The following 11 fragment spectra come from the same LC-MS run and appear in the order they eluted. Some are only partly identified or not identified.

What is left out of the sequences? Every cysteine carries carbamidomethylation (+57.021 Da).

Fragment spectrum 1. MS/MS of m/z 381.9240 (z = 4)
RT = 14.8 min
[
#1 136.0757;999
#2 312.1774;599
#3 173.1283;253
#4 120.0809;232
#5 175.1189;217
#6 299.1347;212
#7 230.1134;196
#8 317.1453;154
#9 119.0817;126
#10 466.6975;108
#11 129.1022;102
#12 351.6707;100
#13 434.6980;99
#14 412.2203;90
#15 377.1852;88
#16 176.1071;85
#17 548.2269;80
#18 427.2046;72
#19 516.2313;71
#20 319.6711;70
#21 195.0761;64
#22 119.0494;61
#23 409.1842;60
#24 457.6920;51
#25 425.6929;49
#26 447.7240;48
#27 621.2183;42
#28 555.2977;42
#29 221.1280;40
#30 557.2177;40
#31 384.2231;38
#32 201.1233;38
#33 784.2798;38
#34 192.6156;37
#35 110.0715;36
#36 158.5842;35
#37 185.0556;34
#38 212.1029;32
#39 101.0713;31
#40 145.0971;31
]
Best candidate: TQSIYDDM[Oxidation]KN[Deamidated]HR [99%]
Modifications: oxidation on M8 and deamidation on N10
Molecular formula: C62H97N19O24S
Interpreted peaks:
- 136.08: imm. Y
- 312.18: y2
- 173.13: internal SI-CO
- 175.12: y1
- 299.13: b3-H2O
- 230.11: b2
- 317.15: b3
- 466.70: y7(2+)
- 351.67: y5(2+)
- 434.70: y7-CH4SO(2+)
- 412.22: b4-H2O
- 377.19: y6-CH4SO(2+)
- 548.23: y8(2+)
- 427.20: y3
- 516.23: y8-CH4SO(2+)
- 319.67: y5-CH4SO(2+)
- 409.18: y6(2+)
- 457.69: y7-H2O(2+)
- 555.30: y4
- 201.12: internal SI
- 110.07: imm. H
- 212.10: b2-H2O
- 101.07: imm. Q

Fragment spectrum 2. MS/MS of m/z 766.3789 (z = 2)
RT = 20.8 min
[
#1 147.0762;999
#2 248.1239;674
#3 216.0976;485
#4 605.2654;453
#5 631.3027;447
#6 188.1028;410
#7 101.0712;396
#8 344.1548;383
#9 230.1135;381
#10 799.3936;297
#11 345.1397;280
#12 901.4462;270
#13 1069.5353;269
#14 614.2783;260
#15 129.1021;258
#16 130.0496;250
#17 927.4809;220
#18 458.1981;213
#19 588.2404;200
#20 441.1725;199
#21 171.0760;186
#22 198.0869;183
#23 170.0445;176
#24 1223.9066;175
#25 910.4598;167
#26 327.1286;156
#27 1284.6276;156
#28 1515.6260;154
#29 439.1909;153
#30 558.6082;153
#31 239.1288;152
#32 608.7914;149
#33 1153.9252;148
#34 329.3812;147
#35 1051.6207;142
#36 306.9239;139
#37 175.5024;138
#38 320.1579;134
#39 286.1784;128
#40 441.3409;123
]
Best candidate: NTQNFKPAPATNTQ [99%]
Modifications: none
Molecular formula: C65H102N20O23
Interpreted peaks:
- 147.08: y1
- 248.12: y2
- 216.10: b2
- 605.27: b5
- 631.30: y6
- 188.10: a2
- 101.07: imm. Q
- 344.15: b3
- 230.11: y2-H2O
- 799.39: y8
- 345.14: y3-NH3
- 901.45: b8
- 1069.54: b10
- 614.28: y6-NH3
- 130.05: y1-NH3
- 927.48: y9
- 458.20: b4
- 588.24: b5-NH3
- 441.17: b4-NH3
- 198.09: b2-H2O
- 910.46: y9-NH3
- 327.13: b3-NH3
- 1284.63: b12

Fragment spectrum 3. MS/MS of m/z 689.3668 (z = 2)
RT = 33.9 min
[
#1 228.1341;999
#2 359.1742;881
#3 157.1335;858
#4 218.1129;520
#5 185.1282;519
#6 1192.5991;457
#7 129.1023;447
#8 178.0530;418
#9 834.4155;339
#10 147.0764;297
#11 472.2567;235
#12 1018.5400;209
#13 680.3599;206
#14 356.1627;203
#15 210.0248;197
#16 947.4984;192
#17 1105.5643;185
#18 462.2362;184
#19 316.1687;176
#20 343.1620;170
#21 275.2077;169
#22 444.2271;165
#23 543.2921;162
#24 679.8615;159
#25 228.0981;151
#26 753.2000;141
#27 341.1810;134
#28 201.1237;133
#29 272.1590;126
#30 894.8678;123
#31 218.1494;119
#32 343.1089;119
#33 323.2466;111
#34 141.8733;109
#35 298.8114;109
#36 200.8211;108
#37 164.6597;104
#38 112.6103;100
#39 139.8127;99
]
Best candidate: ALSSALDDTEVKK at M+1 [99%]
Modifications: none
Molecular formula: C58H101N15O23
Interpreted peaks:
- 157.13: a2
- 185.13: b2
- 1192.60: y11
- 129.10: y1-H2O
- 834.42: y7
- 1018.54: y9
- 680.36: precursor-H2O(2+) M+1
- 947.50: y8
- 1105.56: y10
- 275.21: y2
- 679.86: precursor-H2O(2+)
- 341.18: b4-H2O
- 272.16: b3

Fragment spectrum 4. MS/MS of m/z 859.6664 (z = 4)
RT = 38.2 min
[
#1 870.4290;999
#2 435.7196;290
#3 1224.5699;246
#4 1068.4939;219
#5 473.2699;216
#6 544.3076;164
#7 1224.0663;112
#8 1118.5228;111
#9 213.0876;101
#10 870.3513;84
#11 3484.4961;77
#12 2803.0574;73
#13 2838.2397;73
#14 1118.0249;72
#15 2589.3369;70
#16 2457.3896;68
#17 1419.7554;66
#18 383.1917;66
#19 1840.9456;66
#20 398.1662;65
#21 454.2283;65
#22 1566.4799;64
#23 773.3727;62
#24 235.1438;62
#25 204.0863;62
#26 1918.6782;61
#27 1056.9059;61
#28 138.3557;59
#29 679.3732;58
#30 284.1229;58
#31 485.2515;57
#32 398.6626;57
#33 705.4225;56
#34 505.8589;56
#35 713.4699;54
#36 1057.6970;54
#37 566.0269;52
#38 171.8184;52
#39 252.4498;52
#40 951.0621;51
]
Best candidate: GPVEAKPECQETETKPAPADVETVPNDAPQTK at M+2 [90%]
Modifications: only the fixed ones
Molecular formula: C145H233N39O55S
Interpreted peaks:
- 870.43: y8
- 435.72: y8(2+)
- 1224.57: b23-NH3(2+)
- 1068.49: b20(2+)
- 473.27: y4
- 544.31: y5
- 1224.07: b23-H2O(2+)
- 1118.52: b21(2+) M+1
- 1118.02: b21(2+)
- 383.19: b4
- 398.17: internal PNDA
- 454.23: b5
- 773.37: y7
- 679.37: b7
- 284.12: internal PAD
- 485.25: y9(2+)

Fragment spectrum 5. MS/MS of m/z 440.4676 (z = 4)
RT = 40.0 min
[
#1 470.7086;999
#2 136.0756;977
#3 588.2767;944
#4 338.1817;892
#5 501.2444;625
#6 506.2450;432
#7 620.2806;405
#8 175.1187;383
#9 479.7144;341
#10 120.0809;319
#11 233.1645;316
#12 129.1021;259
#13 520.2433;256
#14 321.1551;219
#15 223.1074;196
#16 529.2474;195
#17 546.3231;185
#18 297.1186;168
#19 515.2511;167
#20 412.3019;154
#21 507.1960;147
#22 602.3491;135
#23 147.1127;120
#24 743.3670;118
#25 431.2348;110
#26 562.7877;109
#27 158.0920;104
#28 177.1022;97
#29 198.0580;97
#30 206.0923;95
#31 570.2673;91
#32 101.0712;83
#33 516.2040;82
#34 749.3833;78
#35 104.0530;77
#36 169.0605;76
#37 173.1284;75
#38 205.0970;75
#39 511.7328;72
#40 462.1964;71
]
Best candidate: EGQKEDRDVLSYYR at M+1 [90%]
Modifications: none
Molecular formula: C75H116N22O27
Interpreted peaks:
- 470.71: b8-H2O(2+)
- 136.08: imm. Y
- 588.28: y4
- 338.18: y2
- 501.24: y3
- 175.12: y1
- 479.71: b8(2+)
- 520.24: b9-H2O(2+)
- 321.16: y2-NH3
- 529.25: b9(2+)
- 297.12: b3-H2O
- 158.09: y1-NH3
- 570.27: y4-H2O
- 101.07: imm. Q
- 516.20: internal EDRD
- 169.06: b2-H2O

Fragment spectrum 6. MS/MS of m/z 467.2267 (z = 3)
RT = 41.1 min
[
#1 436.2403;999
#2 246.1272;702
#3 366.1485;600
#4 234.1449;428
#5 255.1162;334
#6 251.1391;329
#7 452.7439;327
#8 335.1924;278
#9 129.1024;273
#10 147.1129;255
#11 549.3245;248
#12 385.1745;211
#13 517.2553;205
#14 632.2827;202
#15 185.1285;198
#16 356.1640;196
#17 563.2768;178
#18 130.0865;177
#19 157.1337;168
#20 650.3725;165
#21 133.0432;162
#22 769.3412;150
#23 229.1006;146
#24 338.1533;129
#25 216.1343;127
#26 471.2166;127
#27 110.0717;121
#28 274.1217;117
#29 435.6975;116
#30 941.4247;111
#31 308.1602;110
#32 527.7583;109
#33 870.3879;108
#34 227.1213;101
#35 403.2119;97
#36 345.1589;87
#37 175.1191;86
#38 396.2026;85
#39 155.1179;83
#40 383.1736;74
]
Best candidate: CLALATHDNPMR at M+1 [99%]
Modifications: only the fixed ones
Molecular formula: C57H95N19O18S2
Interpreted peaks:
- 246.13: a2
- 385.17: y6(2+)
- 517.26: y4
- 632.28: y5
- 563.28: y10(2+)
- 133.04: a1
- 769.34: y6
- 471.22: y8(2+)
- 110.07: imm. H
- 274.12: b2
- 435.70: y7(2+)
- 941.42: y8
- 527.76: y9(2+)
- 870.39: y7
- 403.21: y3
- 345.16: b3
- 175.12: y1

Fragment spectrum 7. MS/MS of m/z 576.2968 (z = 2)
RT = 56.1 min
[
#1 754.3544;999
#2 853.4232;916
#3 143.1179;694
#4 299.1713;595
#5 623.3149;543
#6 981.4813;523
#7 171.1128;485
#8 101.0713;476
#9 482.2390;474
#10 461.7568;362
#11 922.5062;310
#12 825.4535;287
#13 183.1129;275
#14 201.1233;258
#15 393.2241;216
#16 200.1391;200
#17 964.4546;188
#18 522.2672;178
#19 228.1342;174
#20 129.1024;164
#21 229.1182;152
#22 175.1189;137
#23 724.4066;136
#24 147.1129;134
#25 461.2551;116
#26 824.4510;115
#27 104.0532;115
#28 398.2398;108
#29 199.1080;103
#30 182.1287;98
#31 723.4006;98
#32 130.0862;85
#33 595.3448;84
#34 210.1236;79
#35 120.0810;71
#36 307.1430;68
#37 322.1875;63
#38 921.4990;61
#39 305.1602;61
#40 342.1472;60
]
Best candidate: AVQVMTEAFR [99%]
Modifications: none
Molecular formula: C50H82N14O15S
Protein: Glutamate receptor (GRIA2, A0A4X1U552)
Location: 303-312
Interpreted peaks:
- 754.35: y6
- 853.42: y7
- 143.12: a2
- 299.17: b3
- 623.31: y5
- 981.48: y8
- 171.11: b2
- 101.07: imm. Q
- 482.24: y8-H2O(2+)
- 393.22: y3
- 200.14: internal VQ-CO
- 964.45: y8-NH3
- 522.27: y4
- 228.13: internal VQ
- 175.12: y1
- 104.05: imm. M
- 398.24: b4
- 120.08: imm. F
- 322.19: y2
- 305.16: y2-NH3

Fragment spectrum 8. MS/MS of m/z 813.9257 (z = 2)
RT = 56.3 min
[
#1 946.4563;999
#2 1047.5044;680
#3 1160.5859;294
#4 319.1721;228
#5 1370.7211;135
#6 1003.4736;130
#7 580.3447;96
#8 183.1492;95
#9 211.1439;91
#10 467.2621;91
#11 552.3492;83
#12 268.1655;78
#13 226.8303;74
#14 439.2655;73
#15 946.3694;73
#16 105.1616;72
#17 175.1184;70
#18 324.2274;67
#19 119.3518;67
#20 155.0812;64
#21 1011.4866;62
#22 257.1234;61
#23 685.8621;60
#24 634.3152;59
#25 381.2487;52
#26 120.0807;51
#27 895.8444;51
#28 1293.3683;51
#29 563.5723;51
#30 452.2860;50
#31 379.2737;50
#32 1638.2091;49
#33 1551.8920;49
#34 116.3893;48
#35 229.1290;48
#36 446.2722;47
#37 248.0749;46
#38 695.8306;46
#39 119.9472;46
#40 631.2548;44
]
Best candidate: GAAGPLLTPSQSLDGSR [90%]
Modifications: none
Molecular formula: C68H115N21O25
Interpreted peaks:
- 946.46: y9
- 1047.50: y10
- 1160.59: y11
- 319.17: y3
- 1370.72: y13
- 580.34: b7
- 183.15: internal PL-CO
- 211.14: internal PL
- 467.26: b6
- 552.35: a7
- 268.17: internal GPL
- 439.27: a6
- 175.12: y1
- 324.23: internal PLL
- 155.08: internal GP
- 257.12: b4
- 685.86: y13(2+)
- 634.32: y6
- 381.25: internal GPLL
- 229.13: a4

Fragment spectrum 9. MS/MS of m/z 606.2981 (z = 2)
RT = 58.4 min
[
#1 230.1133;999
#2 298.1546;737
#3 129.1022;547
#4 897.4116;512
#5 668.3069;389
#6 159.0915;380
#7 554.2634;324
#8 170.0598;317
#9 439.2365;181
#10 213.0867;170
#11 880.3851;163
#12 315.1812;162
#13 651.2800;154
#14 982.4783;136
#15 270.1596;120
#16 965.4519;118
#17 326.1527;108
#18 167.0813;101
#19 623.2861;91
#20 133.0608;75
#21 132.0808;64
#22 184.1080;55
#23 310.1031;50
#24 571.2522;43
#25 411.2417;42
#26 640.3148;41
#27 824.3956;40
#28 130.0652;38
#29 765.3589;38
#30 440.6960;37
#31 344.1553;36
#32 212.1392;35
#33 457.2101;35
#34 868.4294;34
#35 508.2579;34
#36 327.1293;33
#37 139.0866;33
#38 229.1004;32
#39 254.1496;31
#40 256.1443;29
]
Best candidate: WKPPMIDNPN [80%]
Interpreted peaks:
- 230.11: y2
- 298.15: b2-NH3
- 897.41: y8
- 668.31: internal PPMIDN
- 159.09: imm. W
- 554.26: internal PPMID
- 439.24: internal PPMI
- 213.09: y2-NH3
- 880.39: y8-NH3
- 315.18: b2
- 982.48: b8
- 965.45: b8-NH3
- 326.15: internal PPM
- 133.06: y1
- 571.25: internal PMIDN
- 344.16: y3
- 457.21: internal PMID
- 868.43: b7
- 327.13: y3-NH3
- 229.10: internal PM

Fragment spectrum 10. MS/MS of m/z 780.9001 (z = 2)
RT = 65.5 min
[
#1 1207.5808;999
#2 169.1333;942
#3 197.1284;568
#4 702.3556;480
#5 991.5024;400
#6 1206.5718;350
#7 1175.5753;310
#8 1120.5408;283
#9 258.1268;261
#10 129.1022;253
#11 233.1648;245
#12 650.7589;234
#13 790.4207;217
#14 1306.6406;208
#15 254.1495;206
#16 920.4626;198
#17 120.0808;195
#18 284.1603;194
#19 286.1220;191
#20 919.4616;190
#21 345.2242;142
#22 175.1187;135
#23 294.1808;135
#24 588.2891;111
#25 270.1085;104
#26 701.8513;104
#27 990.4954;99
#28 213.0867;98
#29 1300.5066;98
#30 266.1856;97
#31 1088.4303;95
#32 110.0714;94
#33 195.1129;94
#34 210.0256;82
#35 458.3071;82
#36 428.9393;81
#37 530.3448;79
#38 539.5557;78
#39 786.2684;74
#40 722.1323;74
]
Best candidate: GVPVSEAECTALGLR at M+2 [99%]
Modifications: only the fixed ones
Molecular formula: C65H111N19O23S
Interpreted peaks:
- 1207.58: y11 M+1
- 702.36: y13(2+) M+1
- 991.50: y9 M+1
- 1206.57: y11
- 129.10: a2
- 790.42: y7
- 254.15: b3
- 920.46: y8 M+1
- 284.16: internal PVS
- 919.46: y8
- 345.22: y3
- 175.12: y1
- 701.85: y13(2+)
- 990.50: y9
- 458.31: y4

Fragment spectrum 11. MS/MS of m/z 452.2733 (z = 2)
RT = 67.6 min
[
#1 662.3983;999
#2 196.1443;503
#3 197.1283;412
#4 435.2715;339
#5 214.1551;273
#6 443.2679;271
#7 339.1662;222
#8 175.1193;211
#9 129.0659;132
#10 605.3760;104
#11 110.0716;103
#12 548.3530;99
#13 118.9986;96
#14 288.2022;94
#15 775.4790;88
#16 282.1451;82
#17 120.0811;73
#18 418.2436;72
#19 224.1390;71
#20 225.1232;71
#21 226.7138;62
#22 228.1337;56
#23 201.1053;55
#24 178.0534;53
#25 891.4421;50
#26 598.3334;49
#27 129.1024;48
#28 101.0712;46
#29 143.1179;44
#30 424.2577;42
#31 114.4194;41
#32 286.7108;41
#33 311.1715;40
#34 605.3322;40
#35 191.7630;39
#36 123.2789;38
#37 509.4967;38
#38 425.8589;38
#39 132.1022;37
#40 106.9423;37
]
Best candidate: QIGGLFIR [99%]
Modifications: none
Molecular formula: C42H70N12O10
Interpreted peaks:
- 662.40: y6
- 435.27: y3
- 214.16: a2
- 443.27: precursor-H2O(2+)
- 339.17: b4-NH3
- 175.12: y1
- 605.38: y5
- 548.35: y4
- 288.20: y2
- 775.48: y7
- 282.15: b3-NH3
- 120.08: imm. F
- 418.24: y3-NH3
- 224.14: b2-H2O
- 225.12: b2-NH3
- 228.13: internal IGG
- 598.33: b6-H2O
- 101.07: a1

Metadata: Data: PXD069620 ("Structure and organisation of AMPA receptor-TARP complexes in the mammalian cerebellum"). In terms of species, the sample is from Sus scrofa domesticus. Recorded for this sample: material: cerebellar synaptosome AMPA receptor complexes; treatment: GluA4 nanobody (Nb74) pull-down. Digestion of the proteins employed trypsin. Run on Q Exactive Plus, fragmented with HCD.